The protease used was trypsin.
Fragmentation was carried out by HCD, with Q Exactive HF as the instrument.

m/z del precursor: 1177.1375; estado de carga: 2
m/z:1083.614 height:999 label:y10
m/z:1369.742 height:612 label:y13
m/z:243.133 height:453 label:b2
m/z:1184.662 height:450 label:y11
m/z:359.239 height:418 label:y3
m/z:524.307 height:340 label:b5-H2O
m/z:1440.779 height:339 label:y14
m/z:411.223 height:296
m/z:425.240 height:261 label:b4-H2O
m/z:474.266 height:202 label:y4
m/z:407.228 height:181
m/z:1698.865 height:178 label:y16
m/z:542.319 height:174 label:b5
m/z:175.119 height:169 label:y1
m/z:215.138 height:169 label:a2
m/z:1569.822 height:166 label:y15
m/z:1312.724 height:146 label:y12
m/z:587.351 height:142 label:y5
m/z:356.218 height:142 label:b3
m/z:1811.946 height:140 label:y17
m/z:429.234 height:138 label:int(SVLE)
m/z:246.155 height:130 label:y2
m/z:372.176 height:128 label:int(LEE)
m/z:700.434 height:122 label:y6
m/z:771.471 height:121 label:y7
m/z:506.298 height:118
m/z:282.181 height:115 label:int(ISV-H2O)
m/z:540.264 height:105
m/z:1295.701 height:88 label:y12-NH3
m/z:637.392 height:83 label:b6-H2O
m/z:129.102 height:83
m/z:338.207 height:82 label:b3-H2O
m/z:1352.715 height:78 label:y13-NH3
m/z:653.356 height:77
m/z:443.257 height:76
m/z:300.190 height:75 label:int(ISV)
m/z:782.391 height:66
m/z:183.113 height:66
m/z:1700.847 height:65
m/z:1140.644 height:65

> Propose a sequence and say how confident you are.
ELISVLEEAGQTPSQALLDLAR
How sure: 99%